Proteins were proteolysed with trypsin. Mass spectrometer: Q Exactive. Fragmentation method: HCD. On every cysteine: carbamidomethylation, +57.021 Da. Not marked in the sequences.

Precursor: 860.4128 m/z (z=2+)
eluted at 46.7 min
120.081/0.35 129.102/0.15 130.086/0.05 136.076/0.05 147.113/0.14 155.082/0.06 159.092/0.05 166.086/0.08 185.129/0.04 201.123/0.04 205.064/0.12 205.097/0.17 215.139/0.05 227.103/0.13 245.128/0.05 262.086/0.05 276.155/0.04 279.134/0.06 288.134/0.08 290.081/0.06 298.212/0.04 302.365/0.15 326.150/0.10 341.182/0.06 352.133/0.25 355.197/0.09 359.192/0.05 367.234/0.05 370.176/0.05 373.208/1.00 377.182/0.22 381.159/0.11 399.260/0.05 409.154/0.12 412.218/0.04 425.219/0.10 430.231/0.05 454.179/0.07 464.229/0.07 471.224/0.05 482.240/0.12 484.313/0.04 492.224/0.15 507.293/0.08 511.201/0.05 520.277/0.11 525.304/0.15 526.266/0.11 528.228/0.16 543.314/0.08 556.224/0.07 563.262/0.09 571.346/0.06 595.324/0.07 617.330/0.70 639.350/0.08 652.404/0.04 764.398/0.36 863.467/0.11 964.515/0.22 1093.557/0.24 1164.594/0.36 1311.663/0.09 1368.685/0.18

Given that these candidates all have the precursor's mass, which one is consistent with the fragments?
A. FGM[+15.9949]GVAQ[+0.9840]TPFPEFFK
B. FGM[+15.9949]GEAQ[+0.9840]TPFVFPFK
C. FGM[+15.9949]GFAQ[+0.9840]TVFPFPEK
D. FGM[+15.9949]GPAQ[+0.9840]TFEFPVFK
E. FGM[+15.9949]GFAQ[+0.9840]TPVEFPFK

C; FGM[+15.9949]GFAQ[+0.9840]TVFPFPEK. Matched b and y ion counts: 6 for A, 6 for B, 16 for C, 6 for D and 11 for E.

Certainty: very strong, 99%
Peak identities: 147.113 -> y1 +K, 276.155 -> y2 +E, 373.208 -> y3 +P, 520.277 -> y4 +F, 617.330 -> y5 +P, 764.398 -> y6 +F, 863.467 -> y7 +V, 964.515 -> y8 +T, 1093.557 -> y9 +Q[+0.9840], 1164.594 -> y10 +A, 1311.663 -> y11 +F, 1368.685 -> y12 +G, 205.097 -> b2 +FG, 352.133 -> b3 +M[+15.9949], 409.154 -> b4 +G, 556.224 -> b5 +F, 129.102 -> y1-H2O, 130.086 -> y1-NH3, 355.197 -> y3-H2O, 288.134 -> b3-CH4SO, 492.224 -> b5-CH4SO, 563.262 -> b6-CH4SO, 381.159 -> a4, 528.228 -> a5, 201.123 -> TV internal, 205.064 -> GM[+15.9949] internal, 227.103 -> PE internal, 245.128 -> FP internal, 262.086 -> GM[+15.9949]G internal, 471.224 -> PFPE internal, 120.081 -> imm(F)